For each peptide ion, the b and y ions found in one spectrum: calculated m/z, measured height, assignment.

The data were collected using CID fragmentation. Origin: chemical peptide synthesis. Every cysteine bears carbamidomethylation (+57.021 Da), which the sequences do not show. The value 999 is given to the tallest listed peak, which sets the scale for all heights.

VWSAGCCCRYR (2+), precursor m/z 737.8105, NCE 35
286.155 631 b2+
338.182 601 y2+
373.187 284 b3+
407.676 219 y5++
444.224 122 b4+
487.691 158 y6++
494.283 219 y3+
501.246 178 b5+
516.202 370 y7++
551.721 531 y8++
569.223 116 b9++
595.237 999 y9++
650.755 345 b10++
654.314 319 y4+
661.276 206 b6+
688.276 984 y10++
814.345 111 y5+
821.307 47 b7+
974.375 61 y6+
981.338 105 b8+
1031.397 22 y7+
1102.434 59 y8+
1137.439 612 b9+
1189.466 101 y9+
1300.502 593 b10+

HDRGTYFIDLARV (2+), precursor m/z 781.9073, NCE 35
253.093 25 b2+
274.187 20 y2+
345.224 25 y3+
409.194 56 b3+
417.248 5 y7++
439.201 36 b7++
458.309 780 y4+
466.216 94 b4+
498.779 66 y8++
549.303 52 y9++
553.257 234 b9++
567.263 110 b5+
573.336 48 y5+
609.799 128 b10++
645.317 115 b11++
655.864 956 y11++
686.420 62 y6+
713.378 197 y12++
723.368 526 b12++
730.327 70 b6+
833.488 25 y7+
877.395 30 b7+
990.479 74 b8+
996.551 33 y8+
1097.599 7 y9+
1105.506 999 b9+
1154.620 181 y10+
1218.590 54 b10+
1289.627 44 b11+

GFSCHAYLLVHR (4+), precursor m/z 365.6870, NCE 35
137.754 1 y3+++
156.593 5 y2++
175.119 6 y1+
175.448 6 y4+++
205.097 67 b2+
206.127 14 y3++
213.143 1 y5+++
262.669 6 y4++
267.497 1 y6+++
291.176 8 y7+++
292.129 5 b3+
295.113 2 b5++
312.178 28 y2+
319.211 12 y5++
390.206 34 y9+++
400.742 11 y6++
411.246 26 y3+
412.163 7 b7++
419.217 999 y10+++
429.210 3 b11+++
436.261 27 y7++
452.160 2 b4+
468.240 10 y11+++
504.791 14 y8++
524.330 12 y4+
525.247 6 b9++
584.806 4 y9++
589.219 1 b5+
628.322 1 y10++
637.414 3 y5+
643.311 1 b11++
660.256 1 b6+
800.478 1 y6+
823.319 1 b7+
871.515 1 y7+
936.403 1 b8+
1049.487 1 b9+